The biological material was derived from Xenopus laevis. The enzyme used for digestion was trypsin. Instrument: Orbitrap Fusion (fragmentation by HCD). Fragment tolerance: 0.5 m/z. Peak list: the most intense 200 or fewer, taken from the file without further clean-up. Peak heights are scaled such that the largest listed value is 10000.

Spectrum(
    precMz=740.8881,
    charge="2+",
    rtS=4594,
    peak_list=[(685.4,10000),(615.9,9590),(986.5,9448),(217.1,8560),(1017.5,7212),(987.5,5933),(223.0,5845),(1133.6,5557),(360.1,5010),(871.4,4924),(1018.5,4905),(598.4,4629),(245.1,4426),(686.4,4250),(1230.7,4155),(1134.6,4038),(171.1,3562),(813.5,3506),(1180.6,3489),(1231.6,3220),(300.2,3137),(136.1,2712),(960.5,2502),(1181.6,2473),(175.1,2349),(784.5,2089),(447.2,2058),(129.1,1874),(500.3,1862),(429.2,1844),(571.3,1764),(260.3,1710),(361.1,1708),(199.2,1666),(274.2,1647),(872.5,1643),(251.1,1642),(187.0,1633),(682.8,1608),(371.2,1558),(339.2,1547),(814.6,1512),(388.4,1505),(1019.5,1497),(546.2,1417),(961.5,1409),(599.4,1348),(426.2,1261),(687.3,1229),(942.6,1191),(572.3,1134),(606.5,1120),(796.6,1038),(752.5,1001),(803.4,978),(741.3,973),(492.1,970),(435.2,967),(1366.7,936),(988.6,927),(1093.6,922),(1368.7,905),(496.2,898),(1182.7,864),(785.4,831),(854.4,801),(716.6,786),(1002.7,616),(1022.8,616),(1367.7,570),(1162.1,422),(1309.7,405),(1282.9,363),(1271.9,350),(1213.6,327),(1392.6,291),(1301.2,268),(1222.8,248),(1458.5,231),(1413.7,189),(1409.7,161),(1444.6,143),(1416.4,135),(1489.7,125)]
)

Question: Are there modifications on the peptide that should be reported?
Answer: None.

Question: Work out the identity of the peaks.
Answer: 129.1: y1-H2O; 136.1: imm(Y); 223.0: a2; 251.1: b2; 260.3: y2; 371.2: y3-NH3; 388.4: y3; 598.4: y5; 599.4: y5 isotope; 615.9: y11^2+; 685.4: y6; 686.4: y6 isotope; 784.5: y7; 785.4: y7 isotope; 854.4: y8-NH3; 871.4: y8; 872.5: y8 isotope; 986.5: y9; 987.5: y9 isotope; 1093.6: b10; 1133.6: y10; 1134.6: y10 isotope; 1213.6: y11-NH3; 1230.7: y11; 1231.6: y11 isotope

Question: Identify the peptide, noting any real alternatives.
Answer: SYPFDSVSPLQLK (99%)